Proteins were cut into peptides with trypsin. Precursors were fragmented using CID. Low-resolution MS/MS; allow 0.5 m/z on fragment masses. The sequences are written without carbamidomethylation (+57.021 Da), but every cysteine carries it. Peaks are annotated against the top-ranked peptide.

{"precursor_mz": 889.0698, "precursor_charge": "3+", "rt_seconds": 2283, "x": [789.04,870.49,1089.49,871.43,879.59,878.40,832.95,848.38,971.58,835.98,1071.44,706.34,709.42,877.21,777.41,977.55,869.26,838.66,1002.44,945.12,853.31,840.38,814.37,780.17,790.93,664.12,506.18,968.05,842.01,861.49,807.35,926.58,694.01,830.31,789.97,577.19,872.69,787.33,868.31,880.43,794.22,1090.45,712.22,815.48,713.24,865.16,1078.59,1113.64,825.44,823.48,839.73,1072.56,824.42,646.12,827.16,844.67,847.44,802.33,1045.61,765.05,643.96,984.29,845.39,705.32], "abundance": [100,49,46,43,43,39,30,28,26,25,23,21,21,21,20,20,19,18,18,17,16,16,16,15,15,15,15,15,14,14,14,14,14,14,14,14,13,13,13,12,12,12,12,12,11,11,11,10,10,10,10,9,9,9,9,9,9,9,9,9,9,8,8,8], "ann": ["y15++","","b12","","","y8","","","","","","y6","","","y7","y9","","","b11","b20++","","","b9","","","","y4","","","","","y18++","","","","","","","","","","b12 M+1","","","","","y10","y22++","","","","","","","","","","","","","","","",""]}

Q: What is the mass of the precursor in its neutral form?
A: M = (m/z − 1.00728) × 3 = 2664.188 Da.

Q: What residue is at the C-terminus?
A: Lysine, written K.

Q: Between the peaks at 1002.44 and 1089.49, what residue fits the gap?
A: The step is 87.05; serine (S) has residue mass 87.03 and matches it.

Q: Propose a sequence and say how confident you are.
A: AAPAEDGTTSTSPGTNETVTAEAETEK (confident, 99%)